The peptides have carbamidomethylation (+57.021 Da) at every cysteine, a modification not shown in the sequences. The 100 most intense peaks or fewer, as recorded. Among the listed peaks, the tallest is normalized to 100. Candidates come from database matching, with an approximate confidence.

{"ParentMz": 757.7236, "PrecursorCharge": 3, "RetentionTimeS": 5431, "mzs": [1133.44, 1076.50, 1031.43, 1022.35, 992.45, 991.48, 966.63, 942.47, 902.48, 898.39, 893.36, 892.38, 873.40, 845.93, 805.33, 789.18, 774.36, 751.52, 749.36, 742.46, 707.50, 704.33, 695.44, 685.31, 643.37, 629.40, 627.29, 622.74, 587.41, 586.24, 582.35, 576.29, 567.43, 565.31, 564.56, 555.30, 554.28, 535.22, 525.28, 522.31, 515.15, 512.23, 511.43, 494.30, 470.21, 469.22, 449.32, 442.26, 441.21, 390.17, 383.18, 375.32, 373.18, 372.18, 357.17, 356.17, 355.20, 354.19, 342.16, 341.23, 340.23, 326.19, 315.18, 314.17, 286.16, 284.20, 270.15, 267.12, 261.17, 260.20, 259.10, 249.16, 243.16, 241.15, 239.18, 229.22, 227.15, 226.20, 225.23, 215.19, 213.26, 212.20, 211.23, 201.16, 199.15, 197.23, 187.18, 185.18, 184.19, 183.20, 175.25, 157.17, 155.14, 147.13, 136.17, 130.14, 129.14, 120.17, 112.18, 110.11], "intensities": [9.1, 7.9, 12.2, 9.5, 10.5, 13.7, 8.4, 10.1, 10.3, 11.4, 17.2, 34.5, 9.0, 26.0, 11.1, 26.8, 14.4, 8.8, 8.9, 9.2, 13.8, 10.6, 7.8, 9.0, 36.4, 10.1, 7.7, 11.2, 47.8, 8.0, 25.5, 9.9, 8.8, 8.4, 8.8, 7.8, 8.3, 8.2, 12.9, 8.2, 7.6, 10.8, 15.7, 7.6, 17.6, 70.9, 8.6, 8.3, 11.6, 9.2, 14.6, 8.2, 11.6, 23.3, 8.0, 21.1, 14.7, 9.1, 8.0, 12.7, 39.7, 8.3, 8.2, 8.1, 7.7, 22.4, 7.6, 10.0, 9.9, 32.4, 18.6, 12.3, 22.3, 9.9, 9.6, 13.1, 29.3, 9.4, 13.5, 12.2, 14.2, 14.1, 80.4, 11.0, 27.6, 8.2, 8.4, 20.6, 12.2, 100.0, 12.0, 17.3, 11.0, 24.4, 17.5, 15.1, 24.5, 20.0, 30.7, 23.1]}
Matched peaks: 110.11 -> Imm-H | 112.18 -> a1 | 129.14 -> y1-18 | 136.17 -> Imm-Y | 147.13 -> y1 | 183.20 -> a2 | 211.23 -> b2 | 243.16 -> y2-17 | 260.20 -> y2 | 340.23 -> b3 | 375.32 -> y3 | 441.21 -> a4 | 469.22 -> b4 | 470.21 -> b4 M+1 | 576.29 -> y5 | 582.35 -> b5 | 629.40 -> y12(2+) or y6-18 | 695.44 -> b6 | 704.33 -> y7 | 707.50 -> y14(2+) | 789.18 -> y15(2+) | 805.33 -> y8 | 892.38 -> y9 | 893.36 -> y9 M+1 | 966.63 -> y18(2+) | 991.48 -> y10 | 992.45 -> y10 M+1
Putative peptide: [Delta:H(2)C(2)]-LAEEIIYGVEHVSTGASNDIK
Est. probability: 90%
Theoretical neutral mass: 2270.1430 Da
Precursor mass error: +2.6 ppm
Matched intensity: 43%
Bond coverage: 14 of 20
Neutral mass: 2270.149 Da

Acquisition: The sample material stems from Salmonella phage SPN3US. Recorded for this sample: material: cells; medium: M9CA medium with glucose. Proteolytic enzyme: trypsin. The instrument was Orbitrap Fusion Lumos. Fragments were measured at unit resolution, so match them within 0.5 m/z.